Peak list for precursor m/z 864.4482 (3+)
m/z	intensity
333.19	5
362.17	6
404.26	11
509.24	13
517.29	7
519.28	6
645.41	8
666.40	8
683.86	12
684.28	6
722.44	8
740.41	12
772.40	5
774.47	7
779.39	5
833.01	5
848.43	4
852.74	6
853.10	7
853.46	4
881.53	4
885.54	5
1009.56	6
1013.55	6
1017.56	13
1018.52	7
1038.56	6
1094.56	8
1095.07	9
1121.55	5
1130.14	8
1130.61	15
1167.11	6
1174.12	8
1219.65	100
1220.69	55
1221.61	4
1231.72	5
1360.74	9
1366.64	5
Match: IQSLDSQLQSFITLNEEGALASAR
Confidence in the match: strong, 90%
Share of listed intensity explained: 56%
Bond coverage: 11 of 23
Residues the ladder does not order: I1-Q7, S10-I12, N15-E16, G18-A19, S22-R24
Annotation:
333.19	5	y3
362.17	6	n/a
404.26	11	y4
509.24	13	y10^2
517.29	7	y5
519.28	6	n/a
645.41	8	y7
666.40	8	n/a
683.86	12	n/a
684.28	6	n/a
722.44	8	b13-18^2
740.41	12	n/a
772.40	5	b7
774.47	7	y8
779.39	5	n/a
833.01	5	n/a
848.43	4	n/a
852.74	6	n/a
853.10	7	n/a
853.46	4	n/a
881.53	4	n/a
885.54	5	b8
1009.56	6	n/a
1013.55	6	b9
1017.56	13	y10
1018.52	7	y10 iso1
1038.56	6	n/a
1094.56	8	b20^2
1095.07	9	n/a
1121.55	5	n/a
1130.14	8	b21^2
1130.61	15	y11
1167.11	6	n/a
1174.12	8	n/a
1219.65	100	a11
1220.69	55	n/a
1221.61	4	n/a
1231.72	5	y12
1360.74	9	b12
1366.64	5	n/a

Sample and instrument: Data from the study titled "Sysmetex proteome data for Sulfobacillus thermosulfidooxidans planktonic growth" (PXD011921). Recorded for this sample: organism: Sulfobacillus thermosulfidooxidans; strain: DSM 9293; genome: GCF_900176145.1; material: planktonic cells. Proteins were subjected to digestion with trypsin. Acquired on LTQ Orbitrap Elite. Fragment tolerance: 0.5 m/z.